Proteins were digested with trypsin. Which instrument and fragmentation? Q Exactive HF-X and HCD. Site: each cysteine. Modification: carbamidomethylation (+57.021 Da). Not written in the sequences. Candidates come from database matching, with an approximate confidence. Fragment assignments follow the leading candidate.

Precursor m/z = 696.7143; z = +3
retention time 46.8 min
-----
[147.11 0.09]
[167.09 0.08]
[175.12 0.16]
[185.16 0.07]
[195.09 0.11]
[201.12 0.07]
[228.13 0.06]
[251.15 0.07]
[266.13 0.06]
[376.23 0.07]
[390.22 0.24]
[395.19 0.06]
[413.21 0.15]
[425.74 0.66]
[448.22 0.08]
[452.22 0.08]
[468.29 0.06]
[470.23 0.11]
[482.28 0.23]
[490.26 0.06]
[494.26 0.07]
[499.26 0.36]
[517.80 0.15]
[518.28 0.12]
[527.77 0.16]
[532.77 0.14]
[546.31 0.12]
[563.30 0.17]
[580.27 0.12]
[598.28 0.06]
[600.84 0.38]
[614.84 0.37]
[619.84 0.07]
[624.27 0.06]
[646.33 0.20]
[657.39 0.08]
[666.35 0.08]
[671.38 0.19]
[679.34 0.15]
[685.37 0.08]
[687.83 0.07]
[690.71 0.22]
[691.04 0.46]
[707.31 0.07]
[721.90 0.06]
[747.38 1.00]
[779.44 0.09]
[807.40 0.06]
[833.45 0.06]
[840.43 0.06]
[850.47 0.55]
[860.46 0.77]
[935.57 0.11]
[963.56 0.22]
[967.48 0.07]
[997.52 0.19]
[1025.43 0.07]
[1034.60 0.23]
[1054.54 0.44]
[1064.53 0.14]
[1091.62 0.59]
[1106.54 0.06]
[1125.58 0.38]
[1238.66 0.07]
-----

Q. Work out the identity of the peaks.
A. 175.12 y1 | 646.33 y5 | 747.38 y6 | 860.46 y7 | 997.52 y8 | 499.26 y8(2+) | 1054.54 y9 | 527.77 y9(2+) | 1125.58 y10 | 563.30 y10(2+) | 1238.66 y11 | 619.84 y11(2+) | 195.09 b2 | 666.35 b6 | 779.44 b7 | 390.22 b7(2+) | 850.47 b8 | 425.74 b8(2+) | 963.56 b9 | 482.28 b9(2+) | 1034.60 b10 | 517.80 b10(2+) | 1091.62 b11 | 546.31 b11(2+) | 614.84 b12(2+) | 671.38 b13(2+) | 721.90 b14(2+) | 490.26 y8-H2O(2+) | 518.28 b5-NH3 | 833.45 b8-NH3 | 167.09 a2 | 935.57 a9 | 690.71 precursor-H2O(3+) | 691.04 precursor-NH3(3+) | 251.15 int HL | 266.13 int AGH

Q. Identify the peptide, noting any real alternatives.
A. HGRIAMLAIAGHLTQQNTR
Match probability: 0.99

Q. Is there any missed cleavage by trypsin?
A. No cut occurred after R3, so the count is 1.

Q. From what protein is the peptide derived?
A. Light harvesting complex protein (LHCP48, D8LNK6), residues 79 to 97; it is shared, with other genes numbering 13.

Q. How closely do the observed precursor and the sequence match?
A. Compared with the calculated m/z (696.7130), the error amounts to +1.9 ppm.